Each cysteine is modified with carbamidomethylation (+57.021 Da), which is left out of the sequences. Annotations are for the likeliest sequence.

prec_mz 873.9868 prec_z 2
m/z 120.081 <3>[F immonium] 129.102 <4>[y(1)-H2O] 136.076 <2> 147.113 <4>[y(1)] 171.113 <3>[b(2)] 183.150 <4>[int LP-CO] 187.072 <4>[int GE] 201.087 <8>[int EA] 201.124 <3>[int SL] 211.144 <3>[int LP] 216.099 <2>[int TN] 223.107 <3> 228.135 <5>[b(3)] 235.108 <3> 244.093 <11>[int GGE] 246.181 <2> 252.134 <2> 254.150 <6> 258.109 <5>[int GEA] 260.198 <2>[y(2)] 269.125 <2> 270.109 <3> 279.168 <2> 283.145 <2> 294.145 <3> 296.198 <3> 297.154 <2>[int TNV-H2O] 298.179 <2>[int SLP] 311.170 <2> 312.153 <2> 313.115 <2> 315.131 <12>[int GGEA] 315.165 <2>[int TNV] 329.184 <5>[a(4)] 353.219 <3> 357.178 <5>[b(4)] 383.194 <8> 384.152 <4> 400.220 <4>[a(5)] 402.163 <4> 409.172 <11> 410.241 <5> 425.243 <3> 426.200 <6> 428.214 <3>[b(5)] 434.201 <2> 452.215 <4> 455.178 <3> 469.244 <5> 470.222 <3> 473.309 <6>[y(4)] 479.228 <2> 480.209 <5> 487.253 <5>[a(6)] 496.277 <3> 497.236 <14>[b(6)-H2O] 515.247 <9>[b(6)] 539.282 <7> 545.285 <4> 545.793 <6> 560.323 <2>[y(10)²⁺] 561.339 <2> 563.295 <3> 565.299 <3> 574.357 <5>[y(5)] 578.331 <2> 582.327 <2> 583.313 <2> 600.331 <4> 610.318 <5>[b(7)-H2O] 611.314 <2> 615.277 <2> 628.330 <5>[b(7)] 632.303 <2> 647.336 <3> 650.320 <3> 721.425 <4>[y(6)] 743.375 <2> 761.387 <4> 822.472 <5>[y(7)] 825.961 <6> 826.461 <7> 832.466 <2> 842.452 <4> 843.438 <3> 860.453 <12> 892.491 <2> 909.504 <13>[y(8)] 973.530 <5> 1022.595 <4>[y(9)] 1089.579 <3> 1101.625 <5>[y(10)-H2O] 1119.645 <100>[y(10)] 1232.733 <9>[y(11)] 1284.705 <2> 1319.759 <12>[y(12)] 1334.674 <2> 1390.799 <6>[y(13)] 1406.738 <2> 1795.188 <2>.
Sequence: IGGEASLPISTFTNVLK
ID confidence: 0.99
Not ruled out: -
PTMs: none; Elemental formula: C79H131N19O25; Monoisotopic mass: 1745.9564 Da; Precursor mass error: +1.5 ppm; Explained intensity: 58%; Backbone bonds with an ion: 14 of 16; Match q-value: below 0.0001; From protein: Coatomer subunit gamma (FUG_LOCUS251764, A0A2H3GTB5); Protein's organism: Gibberella zeae; Neutral mass: 1745.959 Da; Stretches of unproven order: I1-G2, N14-V15

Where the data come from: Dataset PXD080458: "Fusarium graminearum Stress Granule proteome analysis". Sample origin: Fusarium graminearum. Conditions of this sample: extract: stress granule-enriched fraction. The peptides result from digestion with trypsin. Mass spectrometer: Q Exactive.